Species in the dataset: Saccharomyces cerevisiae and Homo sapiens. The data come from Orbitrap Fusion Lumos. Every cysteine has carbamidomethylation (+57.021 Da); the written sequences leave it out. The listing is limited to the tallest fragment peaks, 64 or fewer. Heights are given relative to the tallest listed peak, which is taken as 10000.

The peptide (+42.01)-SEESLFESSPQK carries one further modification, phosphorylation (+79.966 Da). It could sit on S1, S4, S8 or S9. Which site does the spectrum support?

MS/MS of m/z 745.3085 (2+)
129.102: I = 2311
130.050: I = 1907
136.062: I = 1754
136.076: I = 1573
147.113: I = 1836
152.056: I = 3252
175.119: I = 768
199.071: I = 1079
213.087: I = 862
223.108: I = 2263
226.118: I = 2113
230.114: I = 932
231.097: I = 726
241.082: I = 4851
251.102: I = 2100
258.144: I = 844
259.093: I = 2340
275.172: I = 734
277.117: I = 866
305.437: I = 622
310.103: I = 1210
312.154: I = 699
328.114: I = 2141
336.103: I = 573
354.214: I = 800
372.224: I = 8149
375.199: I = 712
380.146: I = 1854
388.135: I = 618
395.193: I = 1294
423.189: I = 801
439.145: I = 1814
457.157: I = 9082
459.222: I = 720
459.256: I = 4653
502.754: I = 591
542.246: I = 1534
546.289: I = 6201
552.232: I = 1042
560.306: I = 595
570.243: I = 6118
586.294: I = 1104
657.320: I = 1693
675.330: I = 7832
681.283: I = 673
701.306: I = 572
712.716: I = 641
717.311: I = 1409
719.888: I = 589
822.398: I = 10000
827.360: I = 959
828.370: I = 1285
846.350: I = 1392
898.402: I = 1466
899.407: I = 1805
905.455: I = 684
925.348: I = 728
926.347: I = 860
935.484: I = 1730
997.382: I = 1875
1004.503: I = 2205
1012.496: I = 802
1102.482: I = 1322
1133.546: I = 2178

Modified at S4: (+42.01)-SEES(+79.97)LFESSPQK. b1 at 130.050, b2 at 259.093 and y9 at 1102.482: consistent with S4, not with S1. The assignment to S4 agrees with y5 at 546.289, y6 at 675.330 and y7 at 822.398, while the assignment to S8 does not. The fragment evidence, y5 at 546.289, y6 at 675.330 and y7 at 822.398, agrees with S4 but not with S9.

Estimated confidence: 0.99
Ions assigned:
y1-18	129.102
b1	130.050
y1	147.113
int PQ	226.118
a2	231.097
b2-18	241.082
y2-17	258.144
b2	259.093
y2	275.172
int FE	277.117
y3-18	354.214
y3	372.224
b3	388.135
b4-98	457.157
y4	459.256
y9-98(2+)	502.754
y5	546.289
b5-98	570.243
y6-18	657.320
y6	675.330
b6-98	717.311
y7	822.398
b7-98	846.350
y8	935.484
y9-98	1004.503
y9	1102.482
y10-98	1133.546